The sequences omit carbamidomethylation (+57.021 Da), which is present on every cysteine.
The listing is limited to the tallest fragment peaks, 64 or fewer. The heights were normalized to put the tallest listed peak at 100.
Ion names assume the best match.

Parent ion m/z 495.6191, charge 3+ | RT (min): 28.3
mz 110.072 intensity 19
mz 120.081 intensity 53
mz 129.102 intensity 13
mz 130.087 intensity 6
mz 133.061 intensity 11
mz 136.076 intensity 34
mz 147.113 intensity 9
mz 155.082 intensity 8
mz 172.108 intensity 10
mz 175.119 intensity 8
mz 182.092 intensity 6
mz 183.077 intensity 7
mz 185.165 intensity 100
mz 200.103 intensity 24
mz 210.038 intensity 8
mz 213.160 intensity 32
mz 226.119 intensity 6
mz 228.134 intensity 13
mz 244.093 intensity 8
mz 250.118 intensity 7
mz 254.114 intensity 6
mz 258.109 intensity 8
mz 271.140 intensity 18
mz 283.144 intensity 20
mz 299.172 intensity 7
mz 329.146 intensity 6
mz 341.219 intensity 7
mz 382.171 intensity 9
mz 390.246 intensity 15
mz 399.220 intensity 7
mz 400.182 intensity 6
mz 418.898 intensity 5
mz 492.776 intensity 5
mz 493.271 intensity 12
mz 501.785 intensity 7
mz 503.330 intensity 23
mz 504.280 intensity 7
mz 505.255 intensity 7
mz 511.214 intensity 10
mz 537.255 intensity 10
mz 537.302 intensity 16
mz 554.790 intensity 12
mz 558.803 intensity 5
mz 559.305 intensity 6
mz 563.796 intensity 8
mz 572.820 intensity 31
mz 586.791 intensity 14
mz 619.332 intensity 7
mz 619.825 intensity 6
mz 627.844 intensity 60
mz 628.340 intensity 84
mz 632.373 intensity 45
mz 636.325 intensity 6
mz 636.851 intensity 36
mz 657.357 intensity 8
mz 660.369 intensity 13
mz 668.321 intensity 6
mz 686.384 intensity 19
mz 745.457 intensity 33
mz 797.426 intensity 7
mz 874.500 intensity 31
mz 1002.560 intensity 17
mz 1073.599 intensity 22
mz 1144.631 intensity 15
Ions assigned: 147.11 (y1); 390.25 (y3); 503.33 (y4); 632.37 (y5); 745.46 (y6); 874.50 (y7); 1002.56 (y8); 501.79 (y8++); 1073.60 (y9); 537.30 (y9++); 1144.63 (y10); 572.82 (y10++); 636.85 (y11++); 686.38 (y12++); 213.16 (b2); 341.22 (b3); 129.10 (y1-H2O); 130.09 (y1-NH3); 492.78 (y8-H2O++); 493.27 (y8-NH3++); 627.84 (y11-H2O++); 628.34 (y11-NH3++); 185.17 (a2); 172.11 (internal QA-CO); 200.10 (internal QA); 228.13 (internal VQ); 258.11 (internal QE); 271.14 (internal QAA); 299.17 (internal VQA); 329.15 (internal AQE); 400.18 (internal AAQE)
Potential peptides:
- IVQAAQEIELSRK [very high]
PTMs: none
Calculated monoisotopic mass: 1483.8358 Da
Measured neutral mass: 1483.835 Da
Residues the ladder does not order: S11-R12

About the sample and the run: The sample was obtained from Cupriavidus necator H16. Sample details: strain: H16 (DSM 428); genome: GCA_000009285.2; material: whole cells; setting: chemostat steady state; medium: minimal medium, ammonium limitation (fructose carbon source); dilution rate: 0.20 per hour. Digestion was done with trypsin. MS/MS on Q Exactive HF, fragmentation by HCD.